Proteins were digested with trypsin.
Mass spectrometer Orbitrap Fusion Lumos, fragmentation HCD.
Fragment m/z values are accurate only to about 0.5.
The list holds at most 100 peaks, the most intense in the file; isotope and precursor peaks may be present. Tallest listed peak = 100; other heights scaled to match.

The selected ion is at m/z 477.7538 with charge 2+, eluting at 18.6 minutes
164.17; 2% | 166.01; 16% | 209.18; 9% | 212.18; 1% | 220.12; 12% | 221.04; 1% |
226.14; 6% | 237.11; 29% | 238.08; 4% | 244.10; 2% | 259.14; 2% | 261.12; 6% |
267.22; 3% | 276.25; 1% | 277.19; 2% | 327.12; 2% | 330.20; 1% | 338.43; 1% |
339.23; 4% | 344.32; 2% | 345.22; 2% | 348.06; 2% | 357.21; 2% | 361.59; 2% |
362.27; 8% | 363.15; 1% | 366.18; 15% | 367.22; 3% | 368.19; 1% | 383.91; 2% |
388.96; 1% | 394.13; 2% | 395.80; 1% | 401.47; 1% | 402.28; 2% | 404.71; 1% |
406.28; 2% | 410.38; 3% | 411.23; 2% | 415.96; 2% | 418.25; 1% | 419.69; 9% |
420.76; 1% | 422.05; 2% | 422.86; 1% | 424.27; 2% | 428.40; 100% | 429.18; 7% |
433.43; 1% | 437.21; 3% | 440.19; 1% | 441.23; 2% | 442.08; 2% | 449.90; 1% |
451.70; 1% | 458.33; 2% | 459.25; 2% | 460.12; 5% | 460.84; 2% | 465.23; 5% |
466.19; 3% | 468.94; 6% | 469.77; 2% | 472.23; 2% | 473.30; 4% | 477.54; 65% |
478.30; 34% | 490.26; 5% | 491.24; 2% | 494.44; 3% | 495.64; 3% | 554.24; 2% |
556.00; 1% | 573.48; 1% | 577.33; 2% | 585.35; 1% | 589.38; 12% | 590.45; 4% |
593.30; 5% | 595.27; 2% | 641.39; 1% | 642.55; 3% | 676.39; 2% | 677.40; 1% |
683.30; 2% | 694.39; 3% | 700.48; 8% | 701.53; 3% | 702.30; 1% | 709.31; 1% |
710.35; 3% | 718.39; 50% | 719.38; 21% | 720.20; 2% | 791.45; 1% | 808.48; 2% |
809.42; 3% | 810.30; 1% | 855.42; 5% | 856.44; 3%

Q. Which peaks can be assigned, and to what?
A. y2 (261.12); y3 (362.27); y4 (490.26); y5 (589.38); y6 (718.39); y7 (855.42); y7²⁺ (428.40); b2 (237.11); b3 (366.18); b4 (465.23); b5 (593.30); b6 (694.39); b7 (808.48); y2-NH3 (244.10); y4-NH3 (473.30); b2-NH3 (220.12); b3-H2O (348.06); b6-H2O (676.39); a2 (209.18); a4 (437.21); y7-H2O²⁺ or y7-NH3²⁺ (419.69); y3 iso1 (363.15); b3 iso1 (367.22); y4 iso1 (491.24); y5 iso1 (590.45); y6 iso1 (719.38); y7 iso1 (856.44)

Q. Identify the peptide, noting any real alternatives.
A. {"VHEVQTNK": "99%"}

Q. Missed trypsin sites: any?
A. No missed cleavages.